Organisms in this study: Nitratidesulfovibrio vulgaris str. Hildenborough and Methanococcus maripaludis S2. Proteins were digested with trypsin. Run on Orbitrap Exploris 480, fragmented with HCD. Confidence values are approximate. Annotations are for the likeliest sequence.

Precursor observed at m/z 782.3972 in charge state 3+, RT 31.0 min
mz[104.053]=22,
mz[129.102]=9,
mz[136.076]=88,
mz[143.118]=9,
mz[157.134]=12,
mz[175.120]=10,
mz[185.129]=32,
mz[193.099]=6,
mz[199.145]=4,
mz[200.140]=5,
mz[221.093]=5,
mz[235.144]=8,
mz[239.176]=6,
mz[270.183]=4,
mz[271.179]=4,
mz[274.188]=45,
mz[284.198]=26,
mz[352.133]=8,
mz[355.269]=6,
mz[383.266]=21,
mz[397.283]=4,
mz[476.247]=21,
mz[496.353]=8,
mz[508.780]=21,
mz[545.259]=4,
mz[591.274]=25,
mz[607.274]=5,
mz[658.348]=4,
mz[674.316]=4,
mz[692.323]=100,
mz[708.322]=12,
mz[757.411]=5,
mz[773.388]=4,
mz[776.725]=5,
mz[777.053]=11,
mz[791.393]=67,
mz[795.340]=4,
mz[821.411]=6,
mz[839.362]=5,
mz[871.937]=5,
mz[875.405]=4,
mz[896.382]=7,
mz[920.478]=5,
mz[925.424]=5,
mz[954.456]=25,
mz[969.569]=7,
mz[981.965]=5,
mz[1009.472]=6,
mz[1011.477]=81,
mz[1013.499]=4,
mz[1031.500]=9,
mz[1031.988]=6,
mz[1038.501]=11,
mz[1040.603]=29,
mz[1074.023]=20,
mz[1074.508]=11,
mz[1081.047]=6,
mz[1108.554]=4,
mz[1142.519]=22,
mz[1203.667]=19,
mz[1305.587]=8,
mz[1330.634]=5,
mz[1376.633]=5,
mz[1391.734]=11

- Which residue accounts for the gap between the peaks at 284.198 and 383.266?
  The observed gap, 99.068, agrees with the residue mass of valine (V), 99.068.

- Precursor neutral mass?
  2344.170 Da, i.e. (m/z − 1.00728) × 3.

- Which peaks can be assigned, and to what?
  y1 = 175.12, y2 = 274.19, y4 = 476.25, y5 = 591.27, y6 = 692.32, y7 = 791.39, y8 = 954.46, y9 = 1011.48, y10 = 1142.52, y11 = 1305.59, y12 = 1376.63, y16++ = 925.42, y17++ = 981.97, y18++ = 1031.50, b2 = 185.13, b3 = 284.20, b4 = 383.27, b5 = 496.35, b9 = 969.57, b10 = 1040.60, b11 = 1203.67, b13 = 1391.73, y6-H2O = 674.32, y7-H2O = 773.39, a2 = 157.13, a4 = 355.27, prec-NH3+++ = 776.73, internal GY-CO = 193.10, internal VV = 199.15, internal GY = 221.09, internal AVV = 270.18, internal YMG = 352.13, M immonium = 104.05, Y immonium = 136.08, prec-NH3+++ M+1 = 777.05

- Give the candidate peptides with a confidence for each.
  IAVVITKDEAYMGYVTDSDVR, very high